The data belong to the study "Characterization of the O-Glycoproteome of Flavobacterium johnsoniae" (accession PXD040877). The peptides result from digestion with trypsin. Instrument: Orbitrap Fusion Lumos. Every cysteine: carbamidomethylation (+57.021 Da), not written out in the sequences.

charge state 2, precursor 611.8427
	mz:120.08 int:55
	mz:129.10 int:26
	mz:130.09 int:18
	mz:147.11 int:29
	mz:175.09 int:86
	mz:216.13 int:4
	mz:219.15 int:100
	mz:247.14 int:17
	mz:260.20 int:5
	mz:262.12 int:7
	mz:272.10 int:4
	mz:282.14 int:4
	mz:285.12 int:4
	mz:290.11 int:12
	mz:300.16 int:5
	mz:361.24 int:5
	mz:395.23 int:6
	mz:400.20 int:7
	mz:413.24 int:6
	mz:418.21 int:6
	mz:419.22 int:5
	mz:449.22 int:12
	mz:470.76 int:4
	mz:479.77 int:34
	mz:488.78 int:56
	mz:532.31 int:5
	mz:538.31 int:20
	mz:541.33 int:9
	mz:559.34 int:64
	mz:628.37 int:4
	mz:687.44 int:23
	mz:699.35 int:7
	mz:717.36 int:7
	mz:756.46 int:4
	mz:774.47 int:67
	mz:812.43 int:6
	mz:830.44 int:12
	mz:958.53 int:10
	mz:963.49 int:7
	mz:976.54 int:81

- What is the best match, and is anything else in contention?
  FVW[Oxidation]SKPTTIK [90%]

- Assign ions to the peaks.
  imm(F): 120.08
y1-18: 129.10
y1-17: 130.09
y1: 147.11
internal SK: 216.13
a2: 219.15
b2: 247.14
y2: 260.20
internal W[Oxidation]S-28: 262.12
internal W[Oxidation]S-18: 272.10
internal PTT-18: 282.14
internal W[Oxidation]S: 290.11
internal PTT: 300.16
y3: 361.24
internal W[Oxidation]SK-18: 400.20
internal PTTI: 413.24
internal W[Oxidation]SK: 418.21
b3: 449.22
y8-18^2: 479.77
y8^2: 488.78
y9^2: 538.31
y5-18: 541.33
y5: 559.34
y6: 687.44
y7-18: 756.46
y7: 774.47
y8-18: 958.53
b8: 963.49
y8: 976.54

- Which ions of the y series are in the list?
  y1, y2, y3, y5, y6, y7, y8 and y9.